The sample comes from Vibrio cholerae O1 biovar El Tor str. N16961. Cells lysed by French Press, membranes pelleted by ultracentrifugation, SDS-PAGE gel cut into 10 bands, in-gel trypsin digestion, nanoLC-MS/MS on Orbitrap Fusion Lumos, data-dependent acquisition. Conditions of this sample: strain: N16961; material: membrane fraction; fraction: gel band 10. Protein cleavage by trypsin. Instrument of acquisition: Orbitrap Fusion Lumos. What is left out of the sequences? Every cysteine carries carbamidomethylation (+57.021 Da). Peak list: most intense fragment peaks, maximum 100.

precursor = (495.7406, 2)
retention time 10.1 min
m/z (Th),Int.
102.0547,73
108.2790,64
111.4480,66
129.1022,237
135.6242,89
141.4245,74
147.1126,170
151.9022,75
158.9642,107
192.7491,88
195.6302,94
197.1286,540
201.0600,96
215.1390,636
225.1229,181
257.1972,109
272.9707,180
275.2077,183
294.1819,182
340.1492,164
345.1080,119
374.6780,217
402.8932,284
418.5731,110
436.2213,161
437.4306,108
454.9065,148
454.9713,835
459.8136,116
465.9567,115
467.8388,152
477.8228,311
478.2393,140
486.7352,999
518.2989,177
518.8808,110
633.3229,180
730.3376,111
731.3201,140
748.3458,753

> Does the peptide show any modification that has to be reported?
No modifications to list.

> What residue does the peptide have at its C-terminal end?
K (lysine).

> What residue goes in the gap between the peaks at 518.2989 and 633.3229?
The gap is 115.0240, which matches aspartate (D), residue mass 115.0269.

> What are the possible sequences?
ELDDNEKK
P(correct): 99%
Not ruled out: none

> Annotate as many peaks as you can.
486.7352 = prec-H2O²⁺; 748.3458 = y_6; 215.1390 = a_2; 129.1022 = y_1-H2O; 374.6780 = y_6²⁺; 275.2077 = y_2; 225.1229 = b_2-H2O; 633.3229 = y_5; 518.2989 = y_4; 147.1126 = y_1; 340.1492 = b_3-H2O; 731.3201 = y_6-NH3; 730.3376 = y_6-H2O; 257.1972 = y_2-H2O; 102.0547 = a_1

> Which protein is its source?
Pole-localizer protein TmaR (tmaR, Q9KLK2), residues 20 to 27.